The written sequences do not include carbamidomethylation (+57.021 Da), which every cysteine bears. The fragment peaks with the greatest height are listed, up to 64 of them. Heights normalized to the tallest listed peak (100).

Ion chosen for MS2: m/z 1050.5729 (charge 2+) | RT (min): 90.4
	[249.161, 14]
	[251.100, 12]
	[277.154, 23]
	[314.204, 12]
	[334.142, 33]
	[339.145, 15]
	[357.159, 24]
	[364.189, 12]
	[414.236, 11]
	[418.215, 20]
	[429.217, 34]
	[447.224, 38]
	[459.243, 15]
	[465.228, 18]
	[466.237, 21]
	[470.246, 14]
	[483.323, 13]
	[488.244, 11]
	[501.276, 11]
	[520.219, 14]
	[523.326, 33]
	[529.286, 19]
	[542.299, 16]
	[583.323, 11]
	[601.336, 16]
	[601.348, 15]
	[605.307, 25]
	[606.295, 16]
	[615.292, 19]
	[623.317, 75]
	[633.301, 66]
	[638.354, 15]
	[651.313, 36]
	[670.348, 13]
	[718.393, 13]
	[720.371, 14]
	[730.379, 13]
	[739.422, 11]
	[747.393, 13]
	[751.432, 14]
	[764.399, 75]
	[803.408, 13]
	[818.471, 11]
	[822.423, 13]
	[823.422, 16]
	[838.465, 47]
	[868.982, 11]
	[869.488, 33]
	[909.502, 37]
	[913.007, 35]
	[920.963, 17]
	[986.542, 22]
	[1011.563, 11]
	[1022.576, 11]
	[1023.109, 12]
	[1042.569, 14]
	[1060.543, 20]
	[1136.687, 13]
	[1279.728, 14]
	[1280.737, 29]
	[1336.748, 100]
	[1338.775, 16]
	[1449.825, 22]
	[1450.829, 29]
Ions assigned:
249.16 a2
277.15 b2
364.19 b3
447.22 b4-18
465.23 b4
523.33 y4
623.32 a5
633.30 b5-18
638.35 y5
651.31 b5
751.43 y6
764.40 b6
803.41 b7-18
818.47 y15(2+)
838.47 y7
868.98 y16(2+)
909.50 y8
1022.58 y9
1060.54 b10-18
1279.73 y12
1336.75 y13
1449.83 y14
1450.83 y14 iso1
Best hit: LYSTWIGGSILASLDTFKK, 0.99
Mods: none
Chemical formula: C99H154N22O28
Error: +0.5 ppm
Explained intensity: 51%
Bond coverage: 12 of 18

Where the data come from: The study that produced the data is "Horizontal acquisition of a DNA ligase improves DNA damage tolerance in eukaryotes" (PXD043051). Sample: Adineta vaga. Sample conditions: material: whole animal soluble protein extract. The proteins were cleaved with trypsin. Acquisition was done on timsTOF Pro.